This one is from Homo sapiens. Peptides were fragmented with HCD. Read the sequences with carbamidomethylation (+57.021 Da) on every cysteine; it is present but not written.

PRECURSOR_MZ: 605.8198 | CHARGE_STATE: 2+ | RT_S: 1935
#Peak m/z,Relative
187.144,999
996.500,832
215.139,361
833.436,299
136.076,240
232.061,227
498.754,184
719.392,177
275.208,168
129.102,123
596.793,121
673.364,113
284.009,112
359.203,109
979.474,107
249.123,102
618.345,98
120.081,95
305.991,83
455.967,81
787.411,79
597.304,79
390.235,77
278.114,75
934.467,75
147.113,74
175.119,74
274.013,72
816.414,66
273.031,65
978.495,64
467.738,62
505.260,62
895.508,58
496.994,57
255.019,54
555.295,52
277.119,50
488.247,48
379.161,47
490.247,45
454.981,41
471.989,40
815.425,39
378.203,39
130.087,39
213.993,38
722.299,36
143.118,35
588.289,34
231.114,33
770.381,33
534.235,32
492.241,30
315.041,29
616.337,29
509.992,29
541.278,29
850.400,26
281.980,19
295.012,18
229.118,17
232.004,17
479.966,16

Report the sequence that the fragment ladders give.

Precursor m/z = 605.8198, charge = 2+, neutral mass = 1209.625 Da.

The y series is read from the C-terminus and starts from water plus a proton (19.018):
y1 147.113: +128.095 = K
y2 275.208: +128.095 = K
y3 390.235: +115.027 = D
y4 505.260: +115.025 = D
y5 618.345: +113.085 = L/I
y6 719.392: +101.047 = T
y7 833.436: +114.044 = N
y8 996.500: +163.064 = Y
Last y ion to MH+: 214.13 = a gap consistent with L/I + T

Start at 1.007 (a proton) and follow the b series from the N-terminus:
b2 215.139: +214.132 = a gap consistent with L/I + T
b3 378.203: +163.064 = Y
b4 492.241: +114.038 = N

Putting the steps together: {214.132}YNTLDDKK. This is not a full sequence. Each L may be isoleucine.

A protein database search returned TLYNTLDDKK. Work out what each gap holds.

214.132 = TL (calculated 214.132)
The peptide's calculated mass is 1209.624 Da.

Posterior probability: 0.99
Identified fragments:
129.10 → y1-H2O
130.09 → y1-NH3
136.08 → Y immonium
147.11 → y1
187.14 → a2
215.14 → b2
229.12 → int LD
275.21 → y2
278.11 → int YN
378.20 → b3
379.16 → int YNT
390.24 → y3
492.24 → b4
498.75 → y8^2+
505.26 → y4
555.30 → y9^2+
597.30 → parent-NH3^2+
618.35 → y5
719.39 → y6
815.43 → y7-H2O
816.41 → y7-NH3
833.44 → y7
978.50 → y8-H2O
979.47 → y8-NH3
996.50 → y8